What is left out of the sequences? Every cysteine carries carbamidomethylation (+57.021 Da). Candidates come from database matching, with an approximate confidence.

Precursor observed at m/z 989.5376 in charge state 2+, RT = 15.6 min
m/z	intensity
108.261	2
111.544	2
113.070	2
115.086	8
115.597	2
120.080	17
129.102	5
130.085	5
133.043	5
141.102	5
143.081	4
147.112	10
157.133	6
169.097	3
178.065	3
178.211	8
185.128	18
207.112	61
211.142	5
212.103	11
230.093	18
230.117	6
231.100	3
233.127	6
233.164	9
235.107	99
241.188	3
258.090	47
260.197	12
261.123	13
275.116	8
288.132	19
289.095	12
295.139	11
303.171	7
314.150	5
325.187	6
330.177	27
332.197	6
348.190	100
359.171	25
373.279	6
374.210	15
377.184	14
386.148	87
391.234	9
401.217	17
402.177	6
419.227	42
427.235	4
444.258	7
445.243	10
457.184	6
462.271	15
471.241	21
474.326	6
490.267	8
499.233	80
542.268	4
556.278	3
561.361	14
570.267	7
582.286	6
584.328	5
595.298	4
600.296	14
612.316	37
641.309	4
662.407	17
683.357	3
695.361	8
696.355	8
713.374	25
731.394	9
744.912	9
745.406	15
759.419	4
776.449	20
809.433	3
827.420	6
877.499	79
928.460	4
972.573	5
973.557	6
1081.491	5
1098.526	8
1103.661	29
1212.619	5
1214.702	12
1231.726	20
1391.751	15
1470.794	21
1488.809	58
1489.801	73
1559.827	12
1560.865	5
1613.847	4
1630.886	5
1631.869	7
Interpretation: SFIAAPCQIITNTSTLLK, firm, 99%
Modified residues: only the fixed ones | Error: +0.1 ppm | Bonds covered: 15 of 17 | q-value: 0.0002 | Observed mass: 1977.061 Da
Annotation: 115.086 -> internal-AA-CO, 120.080 -> immonium F, 129.102 -> y1-H2O+, 130.085 -> y1-NH3+, 133.043 -> immonium C(cam), 141.102 -> internal-AP-CO, 143.081 -> internal-AA, 147.112 -> y1+, 157.133 -> internal-IA-CO, 169.097 -> internal-AP, 185.128 -> internal-IA, 207.112 -> a2+, 230.093 -> internal-PC-CO, 235.107 -> b2+, 258.090 -> internal-PC, 260.197 -> y2+, 289.095 -> internal-CQ, 330.177 -> b3-H2O+, 332.197 -> internal-FIA, 348.190 -> b3+, 373.279 -> y3+, 386.148 -> internal-PCQ, 391.234 -> a4+, 401.217 -> b4-H2O+, 402.177 -> internal-CQI, 419.227 -> b4+, 457.184 -> internal-APCQ, 462.271 -> a5+, 474.326 -> y4+, 490.267 -> b5+, 499.233 -> internal-PCQI, 561.361 -> y5+, 612.316 -> internal-PCQII, 662.407 -> y6+, 744.912 -> y13++, 759.419 -> y7-NH3+, 776.449 -> y7+, 877.499 -> y8+, 972.573 -> y9-H2O+, 973.557 -> y9-NH3+, 1103.661 -> y10+, 1214.702 -> y11-NH3+, 1231.726 -> y11+, 1391.751 -> y12+, 1470.794 -> y13-H2O+, 1488.809 -> y13+, 1489.801 -> y13+ isotope, 1559.827 -> y14+, 1613.847 -> y15-NH3+, 1630.886 -> y15+

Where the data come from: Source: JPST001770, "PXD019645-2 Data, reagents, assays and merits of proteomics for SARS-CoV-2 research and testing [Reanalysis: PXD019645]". Cell line proteomes, deep-scale with peptide fractionation; LC-MS/MS on an Orbitrap Fusion Lumos; reanalysed with MaxQuant. Cleaved with trypsin. The mass spectrometer used for acquisition was Orbitrap Fusion Lumos.